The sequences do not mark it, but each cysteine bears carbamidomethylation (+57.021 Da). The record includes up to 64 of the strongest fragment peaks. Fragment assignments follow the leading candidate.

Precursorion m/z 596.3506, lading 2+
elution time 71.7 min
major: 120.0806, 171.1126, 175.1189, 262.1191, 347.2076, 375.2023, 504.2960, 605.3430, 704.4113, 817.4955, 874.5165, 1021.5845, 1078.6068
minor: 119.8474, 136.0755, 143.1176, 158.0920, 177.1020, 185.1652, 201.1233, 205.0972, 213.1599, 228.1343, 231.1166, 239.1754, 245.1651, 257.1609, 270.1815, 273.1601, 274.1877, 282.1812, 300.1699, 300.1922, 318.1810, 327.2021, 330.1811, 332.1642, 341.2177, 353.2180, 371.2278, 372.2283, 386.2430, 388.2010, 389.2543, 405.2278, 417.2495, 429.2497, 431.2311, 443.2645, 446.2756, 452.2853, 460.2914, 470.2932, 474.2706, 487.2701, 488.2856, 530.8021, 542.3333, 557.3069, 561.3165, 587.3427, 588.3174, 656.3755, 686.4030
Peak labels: 120.0806 -> imm F | 143.1176 -> a(2) | 158.0920 -> y(1)-NH3 | 171.1126 -> b(2) | 175.1189 -> y(1) | 177.1020 -> GF-CO internal | 185.1652 -> LV-CO internal | 201.1233 -> VT internal | 205.0972 -> GF internal | 213.1599 -> LV internal | 231.1166 -> VM internal | 257.1609 -> y(2)-NH3 | 262.1191 -> GFG internal | 270.1815 -> GLV internal | 274.1877 -> y(2) | 282.1812 -> VTV-H2O internal | 300.1699 -> b(3)-H2O | 300.1922 -> VTV internal | 318.1810 -> b(3) | 332.1642 -> TVM internal | 347.2076 -> a(4) | 371.2278 -> GLVT internal | 375.2023 -> b(4) | 388.2010 -> y(3)-NH3 | 405.2278 -> y(3) | 417.2495 -> FGLV internal | 429.2497 -> y(8)-NH3++ | 431.2311 -> VTVM internal | 460.2914 -> a(5) | 487.2701 -> y(4)-NH3 | 488.2856 -> b(5) | 504.2960 -> y(4) | 530.8021 -> y(10)-H2O++ | 587.3427 -> precursor-H2O++ | 588.3174 -> y(5)-NH3 | 605.3430 -> y(5) | 686.4030 -> y(6)-H2O | 704.4113 -> y(6) | 817.4955 -> y(7) | 874.5165 -> y(8) | 1021.5845 -> y(9) | 1078.6068 -> y(10)
Proposed peptides:
#1 IGFGLVTVMVR - very strong
Mods: none; Chemical formula: C55H94N14O13S; Theoretical neutral mass: 1190.6846 Da; Mass error: +1.8 ppm; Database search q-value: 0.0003

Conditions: The protease used was trypsin. Precursors were fragmented using HCD; instrument: Orbitrap Exploris 480.